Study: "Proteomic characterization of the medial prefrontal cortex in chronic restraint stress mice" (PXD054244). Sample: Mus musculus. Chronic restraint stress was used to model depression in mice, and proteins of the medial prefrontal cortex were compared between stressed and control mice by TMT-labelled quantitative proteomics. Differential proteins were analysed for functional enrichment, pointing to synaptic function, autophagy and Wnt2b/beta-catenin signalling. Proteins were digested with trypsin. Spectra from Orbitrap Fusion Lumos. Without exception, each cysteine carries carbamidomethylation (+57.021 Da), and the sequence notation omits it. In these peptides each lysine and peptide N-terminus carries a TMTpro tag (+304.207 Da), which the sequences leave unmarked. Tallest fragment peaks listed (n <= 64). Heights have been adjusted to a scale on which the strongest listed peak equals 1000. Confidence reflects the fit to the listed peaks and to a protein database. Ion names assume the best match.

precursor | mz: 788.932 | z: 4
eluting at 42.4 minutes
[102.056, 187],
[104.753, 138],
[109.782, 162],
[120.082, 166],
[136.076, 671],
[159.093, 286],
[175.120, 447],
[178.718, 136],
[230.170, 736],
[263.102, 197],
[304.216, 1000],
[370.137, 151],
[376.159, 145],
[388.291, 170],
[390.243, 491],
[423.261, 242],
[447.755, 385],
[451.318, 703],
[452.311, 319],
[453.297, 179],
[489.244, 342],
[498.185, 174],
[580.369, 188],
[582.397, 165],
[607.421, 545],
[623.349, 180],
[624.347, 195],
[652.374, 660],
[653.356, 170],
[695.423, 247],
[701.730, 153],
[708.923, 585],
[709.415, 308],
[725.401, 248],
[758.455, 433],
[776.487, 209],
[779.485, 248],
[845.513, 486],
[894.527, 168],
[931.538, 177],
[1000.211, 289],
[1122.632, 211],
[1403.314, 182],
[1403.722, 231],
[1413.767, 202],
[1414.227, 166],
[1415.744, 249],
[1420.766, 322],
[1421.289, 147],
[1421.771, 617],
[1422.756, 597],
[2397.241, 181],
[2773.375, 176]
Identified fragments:
- y_2++, 304.216
- b_6++, 652.374
- y_9, 1422.756
- b_7++, 708.923
- y_2, 607.421
- y_4++, 390.243
- y_1, 175.120
- b_8++, 758.455
- y_5++, 447.755
- immonium W, 159.093
- y_4, 779.485
- y_7, 1122.632
- immonium F, 120.082
Rank 1: KGFTTCIVTNNWLDDGDKR
Certainty: 0.90
PTMs: only the fixed ones; Formula: C120[13C]21H225N31[15N]6O41S; Calculated mass: 3151.6906 Da; Share of listed intensity explained: 37%; Bonds covered: 9 of 18; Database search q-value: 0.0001; Order not shown by the fragments: K1-C6, T9-N10, N11-W12, L13-D14, G16-D17